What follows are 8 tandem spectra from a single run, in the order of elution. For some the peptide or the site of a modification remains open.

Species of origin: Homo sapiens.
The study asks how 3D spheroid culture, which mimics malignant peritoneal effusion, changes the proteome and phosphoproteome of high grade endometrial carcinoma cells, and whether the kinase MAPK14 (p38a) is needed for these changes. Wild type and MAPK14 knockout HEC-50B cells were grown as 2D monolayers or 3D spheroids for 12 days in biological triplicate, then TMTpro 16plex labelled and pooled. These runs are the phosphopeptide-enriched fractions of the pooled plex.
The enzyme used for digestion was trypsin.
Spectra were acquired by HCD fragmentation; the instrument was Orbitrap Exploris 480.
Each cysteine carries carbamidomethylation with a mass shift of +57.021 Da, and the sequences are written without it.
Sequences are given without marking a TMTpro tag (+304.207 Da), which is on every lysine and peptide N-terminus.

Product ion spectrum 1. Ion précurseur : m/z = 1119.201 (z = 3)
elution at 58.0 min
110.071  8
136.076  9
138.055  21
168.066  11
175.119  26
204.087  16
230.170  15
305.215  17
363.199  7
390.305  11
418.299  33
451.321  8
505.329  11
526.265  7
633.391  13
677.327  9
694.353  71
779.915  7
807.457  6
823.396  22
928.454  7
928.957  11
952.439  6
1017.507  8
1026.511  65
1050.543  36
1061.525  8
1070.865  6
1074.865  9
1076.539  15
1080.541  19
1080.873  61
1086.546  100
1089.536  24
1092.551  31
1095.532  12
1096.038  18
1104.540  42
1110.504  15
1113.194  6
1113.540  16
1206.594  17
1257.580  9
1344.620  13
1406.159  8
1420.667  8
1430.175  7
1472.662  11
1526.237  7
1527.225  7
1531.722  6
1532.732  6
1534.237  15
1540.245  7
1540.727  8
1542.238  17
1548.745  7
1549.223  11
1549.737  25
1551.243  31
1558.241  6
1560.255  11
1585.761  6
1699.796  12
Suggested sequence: LSQSSQDSS(ph)PVRNLQSFGTEEPAYSTR, probability 95%
Formula: C132[13C]7H221N38[15N]2O54P
Explained intensity: 60%
Protein's organism: Homo sapiens
Matched peaks:
110.071  8 ?
136.076  9 Y immonium
138.055  21 ?
168.066  11 ?
175.119  26 y1
204.087  16 ?
230.170  15 ?
305.215  17 cleaved tag
363.199  7 y3
390.305  11 a1
418.299  33 b1
451.321  8 ?
505.329  11 b2
526.265  7 y4
633.391  13 b3
677.327  9 y6-17
694.353  71 y6
779.915  7 b12-98(2+)
807.457  6 b5
823.396  22 y7
928.454  7 y16(2+)
928.957  11 y16(2+) isotope
952.439  6 y8
1017.507  8 y18-18(2+)
1026.511  65 y18(2+)
1050.543  36 b7
1061.525  8 ?
1070.865  6 ?
1074.865  9 ?
1076.539  15 ?
1080.541  19 ?
1080.873  61 ?
1086.546  100 precursor-98(3+)
1089.536  24 ?
1092.551  31 ?
1095.532  12 ?
1096.038  18 ?
1104.540  42 y20-98(2+)
1110.504  15 y10
1113.194  6 precursor-18(3+)
1113.540  16 ?
1206.594  17 b9-98
1257.580  9 y11
1344.620  13 y12
1406.159  8 ?
1420.667  8 y26-98(2+)
1430.175  7 ?
1472.662  11 y13
1526.237  7 ?
1527.225  7 ?
1531.722  6 b25-18(2+)
1532.732  6 ?
1534.237  15 ?
1540.245  7 ?
1540.727  8 b25(2+)
1542.238  17 b26-98(2+)
1548.745  7 ?
1549.223  11 ?
1549.737  25 ?
1551.243  31 ?
1558.241  6 ?
1560.255  11 ?
1585.761  6 y14
1699.796  12 y15

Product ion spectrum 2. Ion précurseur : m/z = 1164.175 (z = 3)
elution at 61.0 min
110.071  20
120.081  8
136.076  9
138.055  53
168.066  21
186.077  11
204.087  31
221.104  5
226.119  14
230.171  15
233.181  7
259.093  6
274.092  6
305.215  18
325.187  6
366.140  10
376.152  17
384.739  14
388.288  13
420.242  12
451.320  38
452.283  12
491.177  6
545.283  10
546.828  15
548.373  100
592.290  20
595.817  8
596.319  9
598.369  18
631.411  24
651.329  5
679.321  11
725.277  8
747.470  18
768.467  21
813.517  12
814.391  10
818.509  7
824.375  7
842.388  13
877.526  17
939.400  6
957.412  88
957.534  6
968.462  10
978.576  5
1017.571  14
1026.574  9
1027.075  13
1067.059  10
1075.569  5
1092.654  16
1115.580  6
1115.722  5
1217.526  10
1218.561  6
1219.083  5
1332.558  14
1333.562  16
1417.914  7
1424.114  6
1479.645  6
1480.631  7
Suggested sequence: DGDSYDPYDFSDTEEEMPQVHT(ph)PK, probability 99%
Formula: C136[13C]14H219N30[15N]4O57PS
Explained intensity: 60%
Protein's organism: Homo sapiens
Matched peaks:
110.071  20 H immonium
120.081  8 F immonium
136.076  9 Y immonium
138.055  53 ?
168.066  21 ?
186.077  11 ?
204.087  31 ?
221.104  5 ?
226.119  14 int PQ
230.171  15 ?
233.181  7 ?
259.093  6 int EE
274.092  6 ?
305.215  18 cleaved tag
325.187  6 int PQV
366.140  10 ?
376.152  17 int YDP
384.739  14 y4-98(2+)
388.288  13 ?
420.242  12 b1
451.320  38 y1
452.283  12 ?
491.177  6 int DPYD
545.283  10 ?
546.828  15 y7-98(2+)
548.373  100 y2
592.290  20 b3
595.817  8 y7(2+)
596.319  9 y7(2+) isotope
598.369  18 ?
631.411  24 y3-98
651.329  5 a4
679.321  11 b4
725.277  8 int PYDFSD
747.470  18 ?
768.467  21 y4-98
813.517  12 ?
814.391  10 a5
818.509  7 ?
824.375  7 b5-18
842.388  13 b5
877.526  17 ?
939.400  6 b6-18
957.412  88 b6
957.534  6 ?
968.462  10 ?
978.576  5 ?
1017.571  14 ?
1026.574  9 ?
1027.075  13 ?
1067.059  10 ?
1075.569  5 y6-18
1092.654  16 y7-98
1115.580  6 ?
1115.722  5 ?
1217.526  10 b8
1218.561  6 ?
1219.083  5 ?
1332.558  14 b9
1333.562  16 b9 isotope
1417.914  7 ?
1424.114  6 ?
1479.645  6 ?
1480.631  7 ?

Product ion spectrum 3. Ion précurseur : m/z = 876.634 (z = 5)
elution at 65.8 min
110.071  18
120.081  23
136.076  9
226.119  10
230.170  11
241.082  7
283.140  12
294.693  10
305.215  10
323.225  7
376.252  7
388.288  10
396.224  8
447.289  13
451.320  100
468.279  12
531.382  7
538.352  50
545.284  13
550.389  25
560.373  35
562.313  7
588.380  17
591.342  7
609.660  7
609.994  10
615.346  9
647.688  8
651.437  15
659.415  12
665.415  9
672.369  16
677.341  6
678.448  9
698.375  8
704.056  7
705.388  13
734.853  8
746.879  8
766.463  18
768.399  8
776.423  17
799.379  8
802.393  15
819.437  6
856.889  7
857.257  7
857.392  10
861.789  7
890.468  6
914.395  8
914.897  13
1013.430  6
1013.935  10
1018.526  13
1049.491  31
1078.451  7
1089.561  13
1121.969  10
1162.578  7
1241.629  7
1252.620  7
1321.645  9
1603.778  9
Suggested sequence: ASGAGGAGGQAYS(ph)PGQPQGLLGPQAYGQGFGGGQAQDLSK, probability 90%
Formula: C174[13C]14H291N50[15N]4O64P
Explained intensity: 41%
Protein's organism: Homo sapiens
Matched peaks:
110.071  18 ?
120.081  23 F immonium
136.076  9 Y immonium
226.119  10 ?
230.170  11 ?
241.082  7 ?
283.140  12 int PGQ
294.693  10 ?
305.215  10 cleaved tag
323.225  7 ?
376.252  7 b1
388.288  10 ?
396.224  8 int PQGL
447.289  13 ?
451.320  100 y1
468.279  12 ?
531.382  7 ?
538.352  50 y2
545.284  13 ?
550.389  25 ?
560.373  35 ?
562.313  7 ?
588.380  17 ?
591.342  7 b4
609.660  7 ?
609.994  10 ?
615.346  9 ?
647.688  8 ?
651.437  15 y3
659.415  12 ?
665.415  9 ?
672.369  16 ?
677.341  6 ?
678.448  9 ?
698.375  8 ?
704.056  7 ?
705.388  13 b6
734.853  8 ?
746.879  8 ?
766.463  18 y4
768.399  8 ?
776.423  17 b7
799.379  8 ?
802.393  15 ?
819.437  6 ?
856.889  7 ?
857.257  7 ?
857.392  10 ?
861.789  7 ?
890.468  6 b9
914.395  8 ?
914.897  13 ?
1013.430  6 ?
1013.935  10 ?
1018.526  13 b10
1049.491  31 ?
1078.451  7 ?
1089.561  13 b11
1121.969  10 ?
1162.578  7 ?
1241.629  7 ?
1252.620  7 b12
1321.645  9 b13-98
1603.778  9 b16-98

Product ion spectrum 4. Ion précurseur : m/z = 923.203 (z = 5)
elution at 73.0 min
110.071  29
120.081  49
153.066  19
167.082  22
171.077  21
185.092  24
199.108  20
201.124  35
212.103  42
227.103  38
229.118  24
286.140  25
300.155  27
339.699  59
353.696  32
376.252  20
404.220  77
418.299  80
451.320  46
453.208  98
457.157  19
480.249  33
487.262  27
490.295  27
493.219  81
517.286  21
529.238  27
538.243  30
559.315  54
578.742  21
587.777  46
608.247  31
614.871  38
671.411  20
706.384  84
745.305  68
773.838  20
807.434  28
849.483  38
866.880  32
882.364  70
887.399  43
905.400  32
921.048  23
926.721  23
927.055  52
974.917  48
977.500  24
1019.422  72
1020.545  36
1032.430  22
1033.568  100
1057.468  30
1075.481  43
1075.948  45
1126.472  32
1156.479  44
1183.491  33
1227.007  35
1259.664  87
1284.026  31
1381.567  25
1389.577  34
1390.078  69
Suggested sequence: ANS(ph)FTSTVADLLDDPNNSNTSDSEWNYLHHHHDASCR, probability 99%
Formula: C184[13C]7H281N56[15N]2O72PS
Explained intensity: 54%
Protein's organism: Homo sapiens
Matched peaks:
110.071  29 H immonium
120.081  49 F immonium
153.066  19 ?
167.082  22 ?
171.077  21 ?
185.092  24 ?
199.108  20 ?
201.124  35 int TV
212.103  42 int PN
227.103  38 ?
229.118  24 int DL
286.140  25 int VAD
300.155  27 int ADL
339.699  59 ?
353.696  32 ?
376.252  20 b1
404.220  77 ?
418.299  80 ?
451.320  46 ?
453.208  98 ?
457.157  19 ?
480.249  33 ?
487.262  27 ?
490.295  27 b2
493.219  81 y4
517.286  21 ?
529.238  27 ?
538.243  30 ?
559.315  54 b3-98
578.742  21 y9(2+)
587.777  46 ?
608.247  31 y5
614.871  38 ?
671.411  20 ?
706.384  84 b4-98
745.305  68 y6
773.838  20 y12(2+)
807.434  28 b5-98
849.483  38 ?
866.880  32 y13(2+)
882.364  70 y7
887.399  43 b5-18
905.400  32 ?
921.048  23 ?
926.721  23 y23(3+)
927.055  52 y23(3+) isotope
974.917  48 y15(2+)
977.500  24 ?
1019.422  72 y8
1020.545  36 ?
1032.430  22 y16(2+)
1033.568  100 ?
1057.468  30 ?
1075.481  43 b7-18
1075.948  45 y17(2+)
1126.472  32 y18(2+)
1156.479  44 y9
1183.491  33 y19(2+)
1227.007  35 y20(2+)
1259.664  87 ?
1284.026  31 y21(2+)
1381.567  25 ?
1389.577  34 y23(2+)
1390.078  69 y23(2+) isotope

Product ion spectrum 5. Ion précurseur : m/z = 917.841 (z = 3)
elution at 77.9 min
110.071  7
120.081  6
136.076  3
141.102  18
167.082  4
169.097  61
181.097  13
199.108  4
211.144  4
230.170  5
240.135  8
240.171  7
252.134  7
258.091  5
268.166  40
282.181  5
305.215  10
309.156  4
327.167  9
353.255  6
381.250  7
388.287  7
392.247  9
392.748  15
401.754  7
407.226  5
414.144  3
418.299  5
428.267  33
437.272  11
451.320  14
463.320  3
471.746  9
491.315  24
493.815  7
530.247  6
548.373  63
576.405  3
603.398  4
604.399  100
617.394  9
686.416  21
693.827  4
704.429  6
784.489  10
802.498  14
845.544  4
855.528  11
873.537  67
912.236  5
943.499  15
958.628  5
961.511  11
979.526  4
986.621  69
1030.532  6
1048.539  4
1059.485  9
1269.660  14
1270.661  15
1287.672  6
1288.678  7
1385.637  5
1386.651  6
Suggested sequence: SVLPTAIPAVLPAASPCSS(ph)PK, probability 90%; SVLPTAIPAVLPAASPCS(ph)SPK, probability 5%
The fragments leave the site open.
Formula: C108[13C]14H206N25[15N]4O37PS
Explained intensity: 73%
Protein's organism: Homo sapiens
Matched peaks under the best match:
110.071  7 ?
120.081  6 ?
136.076  3 ?
141.102  18 int PA-28
167.082  4 ?
169.097  61 int PA
181.097  13 int PT-18
199.108  4 int PT
211.144  4 int LP
230.170  5 ?
240.135  8 int PAA
240.171  7 ?
252.134  7 ?
258.091  5 int PC
268.166  40 int PAV
282.181  5 int AIP
305.215  10 cleaved tag
309.156  4 ?
327.167  9 int PAAS
353.255  6 ?
381.250  7 int IPAV
388.287  7 ?
392.247  9 b1
392.748  15 ?
401.754  7 ?
407.226  5 ?
414.144  3 ?
418.299  5 ?
428.267  33 ?
437.272  11 ?
451.320  14 y1
463.320  3 a2
471.746  9 ?
491.315  24 b2
493.815  7 ?
530.247  6 y6(2+)
548.373  63 y2
576.405  3 a3
603.398  4 ?
604.399  100 b3
617.394  9 y3-98
686.416  21 ?
693.827  4 ?
704.429  6 y4-98
784.489  10 b5-18
802.498  14 b5
845.544  4 a6
855.528  11 b6-18
873.537  67 b6
912.236  5 ?
943.499  15 ?
958.628  5 a7
961.511  11 y6-98
979.526  4 ?
986.621  69 b7
1030.532  6 ?
1048.539  4 y7-98
1059.485  9 y6
1269.660  14 ?
1270.661  15 ?
1287.672  6 y10-98
1288.678  7 y10-98 isotope
1385.637  5 y10
1386.651  6 y10 isotope

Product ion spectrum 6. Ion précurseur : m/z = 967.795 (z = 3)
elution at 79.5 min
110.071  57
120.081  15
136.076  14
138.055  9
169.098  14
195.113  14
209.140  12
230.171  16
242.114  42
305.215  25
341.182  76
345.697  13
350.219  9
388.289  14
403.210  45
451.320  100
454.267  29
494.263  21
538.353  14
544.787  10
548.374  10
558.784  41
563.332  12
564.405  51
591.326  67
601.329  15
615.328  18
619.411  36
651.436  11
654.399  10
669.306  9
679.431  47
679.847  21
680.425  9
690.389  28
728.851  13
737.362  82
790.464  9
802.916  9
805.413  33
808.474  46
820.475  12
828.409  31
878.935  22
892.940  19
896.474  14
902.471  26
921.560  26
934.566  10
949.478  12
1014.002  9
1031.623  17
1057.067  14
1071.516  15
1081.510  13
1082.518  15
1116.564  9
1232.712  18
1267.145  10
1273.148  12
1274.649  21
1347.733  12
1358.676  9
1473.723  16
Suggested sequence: RNDDIS(ph)ELEDLS(ph)ELEDLK, probability 99%
Formula: C104[13C]14H197N25[15N]4O50P2
Explained intensity: 45%
Protein's organism: Homo sapiens
Matched peaks:
110.071  57 ?
120.081  15 ?
136.076  14 ?
138.055  9 ?
169.098  14 ?
195.113  14 ?
209.140  12 ?
230.171  16 ?
242.114  42 ?
305.215  25 cleaved tag
341.182  76 ?
345.697  13 b3(2+)
350.219  9 ?
388.289  14 ?
403.210  45 b4(2+)
451.320  100 y1
454.267  29 ?
494.263  21 b6-98(2+)
538.353  14 ?
544.787  10 ?
548.374  10 ?
558.784  41 b7-98(2+)
563.332  12 ?
564.405  51 y2
591.326  67 ?
601.329  15 ?
615.328  18 b8-98(2+)
619.411  36 ?
651.436  11 ?
654.399  10 ?
669.306  9 ?
679.431  47 y3
679.847  21 b9-98(2+)
680.425  9 ?
690.389  28 b3
728.851  13 ?
737.362  82 b10-98(2+)
790.464  9 y4-18
802.916  9 ?
805.413  33 b4
808.474  46 y4
820.475  12 ?
828.409  31 ?
878.935  22 ?
892.940  19 ?
896.474  14 ?
902.471  26 ?
921.560  26 y5
934.566  10 ?
949.478  12 ?
1014.002  9 ?
1031.623  17 ?
1057.067  14 ?
1071.516  15 ?
1081.510  13 ?
1082.518  15 ?
1116.564  9 b7-98
1232.712  18 y8-98
1267.145  10 ?
1273.148  12 ?
1274.649  21 ?
1347.733  12 y9-98
1358.676  9 b9-98
1473.723  16 b10-98

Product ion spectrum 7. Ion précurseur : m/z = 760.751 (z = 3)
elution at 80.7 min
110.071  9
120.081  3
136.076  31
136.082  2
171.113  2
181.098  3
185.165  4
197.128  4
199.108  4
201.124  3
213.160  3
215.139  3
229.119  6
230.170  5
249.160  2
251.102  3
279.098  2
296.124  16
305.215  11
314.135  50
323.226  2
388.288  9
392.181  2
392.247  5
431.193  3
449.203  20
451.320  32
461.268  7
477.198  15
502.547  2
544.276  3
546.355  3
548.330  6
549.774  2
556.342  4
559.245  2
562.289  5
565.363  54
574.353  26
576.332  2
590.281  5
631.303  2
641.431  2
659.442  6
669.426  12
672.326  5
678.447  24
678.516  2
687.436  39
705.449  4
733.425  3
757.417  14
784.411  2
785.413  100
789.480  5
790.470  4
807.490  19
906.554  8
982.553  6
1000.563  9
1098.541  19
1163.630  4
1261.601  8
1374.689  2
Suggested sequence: SS(ph)LLPTDYLVEINK, probability 98%
Formula: C88[13C]14H169N18[15N]4O33P
Explained intensity: 81%
Protein's organism: Homo sapiens
Matched peaks:
110.071  9 ?
120.081  3 ?
136.076  31 Y immonium
136.082  2 ?
171.113  2 int PT-28
181.098  3 int PT-18
185.165  4 int LV-28
197.128  4 ?
199.108  4 int PT
201.124  3 int VE-28
213.160  3 int LV
215.139  3 ?
229.119  6 int VE
230.170  5 ?
249.160  2 ?
251.102  3 int DY-28
279.098  2 int DY
296.124  16 int PTD-18
305.215  11 cleaved tag
314.135  50 int PTD
323.226  2 ?
388.288  9 ?
392.181  2 int DYL
392.247  5 b1
431.193  3 ?
449.203  20 ?
451.320  32 y1
461.268  7 b2-98
477.198  15 int PTDY
502.547  2 ?
544.276  3 ?
546.355  3 ?
548.330  6 ?
549.774  2 ?
556.342  4 ?
559.245  2 b2
562.289  5 ?
565.363  54 y2
574.353  26 b3-98
576.332  2 ?
590.281  5 int PTDYL
631.303  2 ?
641.431  2 ?
659.442  6 ?
669.426  12 ?
672.326  5 b3
678.447  24 y3
678.516  2 ?
687.436  39 b4-98
705.449  4 ?
733.425  3 ?
757.417  14 a4
784.411  2 ?
785.413  100 b4
789.480  5 y4-18
790.470  4 y4-17
807.490  19 y4
906.554  8 y5
982.553  6 ?
1000.563  9 b7-98
1098.541  19 b7
1163.630  4 b8-98
1261.601  8 b8
1374.689  2 b9

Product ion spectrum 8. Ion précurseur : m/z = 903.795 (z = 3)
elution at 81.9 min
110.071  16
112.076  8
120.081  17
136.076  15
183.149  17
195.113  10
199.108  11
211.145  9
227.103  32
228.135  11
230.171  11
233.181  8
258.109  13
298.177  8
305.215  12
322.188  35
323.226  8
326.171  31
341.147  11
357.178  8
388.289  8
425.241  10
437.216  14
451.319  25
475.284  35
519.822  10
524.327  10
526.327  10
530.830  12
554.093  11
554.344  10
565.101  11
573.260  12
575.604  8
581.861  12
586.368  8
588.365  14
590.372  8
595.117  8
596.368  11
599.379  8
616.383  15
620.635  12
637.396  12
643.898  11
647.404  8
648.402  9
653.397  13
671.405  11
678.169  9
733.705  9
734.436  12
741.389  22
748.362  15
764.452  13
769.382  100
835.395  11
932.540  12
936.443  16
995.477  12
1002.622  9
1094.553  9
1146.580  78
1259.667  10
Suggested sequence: ST(ph)PVPEVVQELPLTSPVDDFR, probability 80%; S(ph)TPVPEVVQELPLTSPVDDFR, probability 20%
The fragments leave the site open.
Protein's organism: Homo sapiens
Matched peaks under the best match:
110.071  16 ?
112.076  8 ?
120.081  17 F immonium
136.076  15 ?
183.149  17 ?
195.113  10 ?
199.108  11 ?
211.145  9 ?
227.103  32 ?
228.135  11 ?
230.171  11 ?
233.181  8 ?
258.109  13 ?
298.177  8 ?
305.215  12 cleaved tag
322.188  35 y2
323.226  8 ?
326.171  31 int VPE
341.147  11 ?
357.178  8 int VQE
388.289  8 ?
425.241  10 int VPEV
437.216  14 y3
451.319  25 ?
475.284  35 b2-98
519.822  10 ?
524.327  10 ?
526.327  10 ?
530.830  12 ?
554.093  11 ?
554.344  10 ?
565.101  11 ?
573.260  12 b2
575.604  8 ?
581.861  12 ?
586.368  8 ?
588.365  14 ?
590.372  8 ?
595.117  8 ?
596.368  11 ?
599.379  8 ?
616.383  15 ?
620.635  12 ?
637.396  12 ?
643.898  11 ?
647.404  8 ?
648.402  9 ?
653.397  13 ?
671.405  11 b4-98
678.169  9 ?
733.705  9 ?
734.436  12 ?
741.389  22 a4
748.362  15 y6
764.452  13 ?
769.382  100 b4
835.395  11 y7
932.540  12 ?
936.443  16 y8
995.477  12 b6
1002.622  9 ?
1094.553  9 b7
1146.580  78 y10
1259.667  10 y11